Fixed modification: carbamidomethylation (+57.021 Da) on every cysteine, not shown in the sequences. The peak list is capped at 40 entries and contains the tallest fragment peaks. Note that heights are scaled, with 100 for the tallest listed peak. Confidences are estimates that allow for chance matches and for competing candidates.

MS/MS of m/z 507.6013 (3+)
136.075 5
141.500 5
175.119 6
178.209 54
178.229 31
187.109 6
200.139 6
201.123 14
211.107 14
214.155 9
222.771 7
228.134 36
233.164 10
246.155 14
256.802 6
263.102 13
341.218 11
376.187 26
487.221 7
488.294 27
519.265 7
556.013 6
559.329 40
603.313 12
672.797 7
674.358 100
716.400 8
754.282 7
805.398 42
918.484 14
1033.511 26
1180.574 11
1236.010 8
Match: VQIFDLMDAK(+114.04)AR
Estimated probability: 99%
Alternative assignments: n/a
Formula: C66H109N19O20S | Calculated mass: 1519.7817 Da | Error: +0.2 ppm | Explained intensity: 68% | Bond coverage: 10 of 11 | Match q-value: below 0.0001 | Measured neutral mass: 1519.782 Da | Residues the ladder does not order: V1-Q2
Identified fragments:
136.075 5 unassigned
141.500 5 unassigned
175.119 6 y_1
178.209 54 unassigned
178.229 31 unassigned
187.109 6 unassigned
200.139 6 a_2
201.123 14 unassigned
211.107 14 b_2-NH3
214.155 9 unassigned
222.771 7 unassigned
228.134 36 b_2
233.164 10 unassigned
246.155 14 y_2
256.802 6 unassigned
263.102 13 int(FD)
341.218 11 b_3
376.187 26 int(IFD)
487.221 7 unassigned
488.294 27 b_4
519.265 7 unassigned
556.013 6 unassigned
559.329 40 y_4
603.313 12 b_5
672.797 7 unassigned
674.358 100 y_5
716.400 8 b_6
754.282 7 unassigned
805.398 42 y_6
918.484 14 y_7
1033.511 26 b_9
1180.574 11 y_9
1236.010 8 unassigned

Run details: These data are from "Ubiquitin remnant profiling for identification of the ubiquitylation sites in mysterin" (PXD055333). Taxonomy: Homo sapiens. Recorded for this sample: strain: HEK293T; material: cells; genotype: mysterin ATPase mutant (K2426A/K2775A) overexpression; extract: K-ε-GG ubiquitin remnant peptide enrichment. Cleavage enzyme: trypsin. Peptides were fragmented with HCD and the spectra were recorded on Orbitrap Fusion Lumos.